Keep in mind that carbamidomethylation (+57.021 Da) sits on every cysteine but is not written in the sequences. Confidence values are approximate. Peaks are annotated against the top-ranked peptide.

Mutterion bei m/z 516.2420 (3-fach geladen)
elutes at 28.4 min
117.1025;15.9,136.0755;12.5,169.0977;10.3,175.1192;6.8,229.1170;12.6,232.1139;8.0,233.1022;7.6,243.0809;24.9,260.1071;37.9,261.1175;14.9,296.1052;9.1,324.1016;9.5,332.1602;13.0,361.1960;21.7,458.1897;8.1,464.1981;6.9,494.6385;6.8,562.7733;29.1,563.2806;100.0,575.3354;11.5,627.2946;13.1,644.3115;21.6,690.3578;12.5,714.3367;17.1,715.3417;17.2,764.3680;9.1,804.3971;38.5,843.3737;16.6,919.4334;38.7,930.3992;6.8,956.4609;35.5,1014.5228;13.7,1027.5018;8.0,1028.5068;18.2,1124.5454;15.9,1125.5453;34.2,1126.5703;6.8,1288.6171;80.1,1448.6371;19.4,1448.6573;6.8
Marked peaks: 136.08: imm Y, 175.12: y1, 232.11: a2, 260.11: b2, 332.16: int(YPA), 361.20: y2, 562.77: y9²⁺, 627.29: y4, 644.31: y10²⁺, 714.34: y5, 843.37: y6, 956.46: y7, 1027.50: y8, 1124.55: y9
Best match: VCYPALESHEWR
Match confidence: 99%
Modifications: only the fixed ones
Formula: C69H99N19O20S
Theoretical neutral mass: 1545.7034 Da
Matched intensity: 32%
Bond coverage: 9 of 11
Neutral mass: 1545.704 Da
Order not shown by the fragments: V1-C2, H9-E10

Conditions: Source species: Actinidia chinensis. Experimental condition: material: extracellular vesicles from pollen; treatment: germinated pollen; medium: germination medium (10% sucrose, boric acid, calcium nitrate). Protein cleavage by trypsin. The peptides were measured on TripleTOF 6600.